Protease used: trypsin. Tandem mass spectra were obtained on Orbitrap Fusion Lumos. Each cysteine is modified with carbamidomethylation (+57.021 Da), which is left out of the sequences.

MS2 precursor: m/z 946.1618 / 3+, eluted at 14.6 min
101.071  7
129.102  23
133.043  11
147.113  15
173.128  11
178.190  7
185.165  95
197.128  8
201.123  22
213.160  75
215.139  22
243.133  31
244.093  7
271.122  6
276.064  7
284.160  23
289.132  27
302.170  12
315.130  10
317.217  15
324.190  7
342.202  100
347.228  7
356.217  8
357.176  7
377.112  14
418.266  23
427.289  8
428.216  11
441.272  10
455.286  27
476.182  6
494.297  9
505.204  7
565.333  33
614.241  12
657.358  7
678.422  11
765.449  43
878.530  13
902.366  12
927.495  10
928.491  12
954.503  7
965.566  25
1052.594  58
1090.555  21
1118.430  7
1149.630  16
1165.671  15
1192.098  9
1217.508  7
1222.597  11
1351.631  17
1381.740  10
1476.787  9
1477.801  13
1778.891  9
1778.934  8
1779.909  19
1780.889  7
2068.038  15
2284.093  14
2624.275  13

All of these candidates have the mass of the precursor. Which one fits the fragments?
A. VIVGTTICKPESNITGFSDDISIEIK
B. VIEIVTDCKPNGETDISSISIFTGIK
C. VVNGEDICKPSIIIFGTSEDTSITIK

Option B.

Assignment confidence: near certain, 99%
Peak identities: 147.113 y1, 317.217 y3, 418.266 y4, 565.333 y5, 678.422 y6, 765.449 y7, 878.530 y8, 965.566 y9, 1052.594 y10, 1165.671 y11, 1381.740 y13, 1778.934 y17, 213.160 b2, 342.202 b3, 455.286 b4, 129.102 y1-18, 201.123 y4-17(2+), 324.190 b3-18, 185.165 a2, 427.289 a4, 215.139 internal-IE-28, 243.133 internal-IE, 276.064 internal-DC, 289.132 internal-CK, 356.217 internal-IEI, 377.112 internal-TDC, 476.182 internal-VTDC, 505.204 internal-TDCK, 614.241 internal-PNGETD, 133.043 imm. C(cam)